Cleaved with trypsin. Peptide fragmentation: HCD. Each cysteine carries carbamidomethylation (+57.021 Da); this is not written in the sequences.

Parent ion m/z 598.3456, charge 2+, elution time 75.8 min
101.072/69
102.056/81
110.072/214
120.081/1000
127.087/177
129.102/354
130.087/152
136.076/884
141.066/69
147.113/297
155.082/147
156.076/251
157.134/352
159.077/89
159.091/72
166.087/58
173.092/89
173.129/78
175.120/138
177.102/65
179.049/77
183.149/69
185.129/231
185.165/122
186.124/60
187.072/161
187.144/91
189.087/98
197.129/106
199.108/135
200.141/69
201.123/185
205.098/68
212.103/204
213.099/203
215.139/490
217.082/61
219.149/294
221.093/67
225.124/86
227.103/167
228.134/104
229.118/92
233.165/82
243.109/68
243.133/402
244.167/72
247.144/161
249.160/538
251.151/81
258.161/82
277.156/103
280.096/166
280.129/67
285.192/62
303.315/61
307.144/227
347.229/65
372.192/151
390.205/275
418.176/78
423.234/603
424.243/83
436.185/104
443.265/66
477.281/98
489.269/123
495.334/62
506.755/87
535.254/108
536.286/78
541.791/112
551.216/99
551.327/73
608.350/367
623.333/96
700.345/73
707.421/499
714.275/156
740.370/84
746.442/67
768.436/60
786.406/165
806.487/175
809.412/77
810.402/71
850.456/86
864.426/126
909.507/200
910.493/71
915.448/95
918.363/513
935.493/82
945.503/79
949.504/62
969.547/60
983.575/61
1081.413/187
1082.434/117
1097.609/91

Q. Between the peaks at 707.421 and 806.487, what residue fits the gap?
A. Peak-to-peak difference 99.066; matches valine (V), residue mass 99.068.

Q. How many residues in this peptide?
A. Length: 11 residues.

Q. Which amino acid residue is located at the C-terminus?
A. Histidine (H)

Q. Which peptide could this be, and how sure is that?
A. ELFVVGKPIGH [near certain]

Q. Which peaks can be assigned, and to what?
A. 102.056 a(1)+, 110.072 imm H, 120.081 imm F, 156.076 y(1)+, 213.099 y(2)+, 215.139 a(2)+, 225.124 b(2)-H2O+, 243.133 b(2)+, 285.192 int(VGK), 372.192 b(3)-H2O+, 390.205 b(3)+, 423.234 y(4)+, 477.281 y(9)++, 489.269 b(4)+, 551.327 y(5)+, 608.350 y(6)+, 707.421 y(7)+, 806.487 y(8)+

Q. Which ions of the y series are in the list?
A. y1, y2, y4, y5, y6, y7, y8 and y9.

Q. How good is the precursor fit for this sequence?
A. That is an error of +0.5 ppm, since the calculated m/z is 598.3453.

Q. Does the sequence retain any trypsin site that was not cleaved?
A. No missed sites.

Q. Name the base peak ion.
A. For m/z 120.081, the assignment is imm F: the immonium ion of phenylalanine.